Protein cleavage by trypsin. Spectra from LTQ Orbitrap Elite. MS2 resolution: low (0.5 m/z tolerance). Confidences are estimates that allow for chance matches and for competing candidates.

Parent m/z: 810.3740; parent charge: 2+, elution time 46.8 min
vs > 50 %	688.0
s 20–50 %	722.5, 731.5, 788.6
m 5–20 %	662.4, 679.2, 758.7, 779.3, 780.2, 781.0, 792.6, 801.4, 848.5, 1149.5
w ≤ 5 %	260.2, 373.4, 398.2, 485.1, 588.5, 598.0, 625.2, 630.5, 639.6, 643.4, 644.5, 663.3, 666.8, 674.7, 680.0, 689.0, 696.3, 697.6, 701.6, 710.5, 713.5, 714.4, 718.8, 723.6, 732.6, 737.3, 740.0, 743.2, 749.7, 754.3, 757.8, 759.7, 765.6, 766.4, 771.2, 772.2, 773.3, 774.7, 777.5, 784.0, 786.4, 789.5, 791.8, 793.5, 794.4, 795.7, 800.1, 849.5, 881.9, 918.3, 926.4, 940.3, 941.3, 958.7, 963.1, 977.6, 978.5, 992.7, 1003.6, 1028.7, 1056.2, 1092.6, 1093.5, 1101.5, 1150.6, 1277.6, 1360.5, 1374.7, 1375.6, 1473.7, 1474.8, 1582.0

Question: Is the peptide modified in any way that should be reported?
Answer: Yes. What should be reported: carbamidomethylation on C10.

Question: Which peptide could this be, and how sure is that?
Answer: ASSPQGDEWC(cam)ELLK, 0.99

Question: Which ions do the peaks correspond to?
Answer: 688.0 (y11 2+), 731.5 (y12 2+), 722.5 (y12-H2O 2+), 1149.5 (y9), 801.4 (p-H2O 2+), 848.5 (y6), 662.4 (y5), 1150.6 (y9 M+1), 1374.7 (y11), 977.6 (y7), 849.5 (y6 M+1), 1092.6 (y8), 663.3 (y5 M+1), 978.5 (y7 M+1), 1093.5 (y8 M+1), 1375.6 (y11 M+1)

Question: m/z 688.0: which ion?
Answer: The m/z 688.0 peak is y11 2+, meaning the last 11 residues (PQGDEWCELLK), charge 2+.